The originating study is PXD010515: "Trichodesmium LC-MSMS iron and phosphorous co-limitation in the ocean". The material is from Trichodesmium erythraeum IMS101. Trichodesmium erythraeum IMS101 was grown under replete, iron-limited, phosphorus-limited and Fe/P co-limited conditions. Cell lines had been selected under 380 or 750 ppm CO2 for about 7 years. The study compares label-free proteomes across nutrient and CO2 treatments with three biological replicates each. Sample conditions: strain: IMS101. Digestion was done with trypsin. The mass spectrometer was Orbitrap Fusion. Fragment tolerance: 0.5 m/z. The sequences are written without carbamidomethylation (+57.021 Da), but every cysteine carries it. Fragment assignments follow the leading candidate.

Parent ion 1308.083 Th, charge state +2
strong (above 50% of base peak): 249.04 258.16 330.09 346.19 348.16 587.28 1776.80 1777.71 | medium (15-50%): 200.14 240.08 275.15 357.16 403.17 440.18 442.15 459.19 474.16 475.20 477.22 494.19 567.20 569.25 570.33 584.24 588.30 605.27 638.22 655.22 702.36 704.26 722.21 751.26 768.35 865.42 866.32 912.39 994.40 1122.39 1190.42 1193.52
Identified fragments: y2 275.15, y3 346.19, y6 702.36, y7 865.42, y8 994.40, y9 1122.39, y10 1193.52, y15 1776.80, b2 249.04, b3 348.16, b4 477.22, b5 605.27, b6 768.35, y2-17 258.16, y4-17 442.15, y5-18 569.25, y5-17 570.33, b3-18 330.09, b6-17 751.26, y4 or b4-18 459.19, y5 or b5-18 587.28, y7 iso1 866.32, y15 iso1 1777.71
Suggested sequence: M[+15.9949]TVEQYAPEDNQAQEYDQLAQK
ID confidence: confident, 99%
Alternative assignments: -
Modified residues: oxidation on M1; Intensity explained: 68%; Cleavages seen: 13 of 21; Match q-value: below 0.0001; Protein match: Nitrogenase iron protein (nifH, O34106); Species: Trichodesmium erythraeum; Neutral mass: 2614.151 Da; Order not shown by the fragments: M1-T2, P8-Q12, D17-L19, Q21-K22